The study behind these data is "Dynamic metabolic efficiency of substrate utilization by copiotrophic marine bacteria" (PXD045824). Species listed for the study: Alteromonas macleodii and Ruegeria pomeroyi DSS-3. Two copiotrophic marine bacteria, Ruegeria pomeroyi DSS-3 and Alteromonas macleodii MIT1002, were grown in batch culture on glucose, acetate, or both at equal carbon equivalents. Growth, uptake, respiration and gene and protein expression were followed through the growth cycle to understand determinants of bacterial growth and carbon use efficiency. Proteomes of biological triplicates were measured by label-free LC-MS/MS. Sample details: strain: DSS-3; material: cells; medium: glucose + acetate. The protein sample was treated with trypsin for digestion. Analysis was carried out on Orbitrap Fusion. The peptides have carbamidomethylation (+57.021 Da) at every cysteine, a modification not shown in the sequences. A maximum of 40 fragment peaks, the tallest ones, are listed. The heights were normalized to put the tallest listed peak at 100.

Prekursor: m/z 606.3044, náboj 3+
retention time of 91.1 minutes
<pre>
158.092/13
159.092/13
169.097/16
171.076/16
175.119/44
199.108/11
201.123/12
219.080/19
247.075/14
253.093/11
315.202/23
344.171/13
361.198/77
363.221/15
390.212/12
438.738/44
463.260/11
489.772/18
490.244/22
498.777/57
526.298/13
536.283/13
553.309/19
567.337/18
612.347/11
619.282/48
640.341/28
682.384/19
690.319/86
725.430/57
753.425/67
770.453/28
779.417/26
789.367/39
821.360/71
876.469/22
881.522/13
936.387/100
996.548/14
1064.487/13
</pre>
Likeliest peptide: APIRDSLKDMAEEWR (prob. 99%)
Modifications: none; Molecular formula: C78H125N23O25S; Calculated mass: 1815.8938 Da; Matched intensity: 75%; Bonds covered: 11 of 14; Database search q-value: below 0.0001; Order not fixed by the main ion series: A1-P2, I3-D5
Marked peaks: {"936.387": "y(7)", "690.319": "y(5)", "361.198": "y(2)", "821.360": "y(6)", "753.425": "b(7)", "498.777": "b(9) 2+", "725.430": "a(7)", "619.282": "y(4)", "175.119": "y(1)", "640.341": "b(6)", "490.244": "y(3)", "553.309": "b(5)", "682.384": "internal PIRDSL", "219.080": "internal DM-CO", "489.772": "b(9)-H2O 2+", "169.097": "b(2)", "996.548": "b(9)", "247.075": "internal DM", "536.283": "b(5)-NH3", "159.092": "Imm-W", "158.092": "y(1)-NH3", "344.171": "y(2)-NH3", "1064.487": "y(8)", "881.522": "b(8)", "201.123": "internal SL", "612.347": "a(6)"}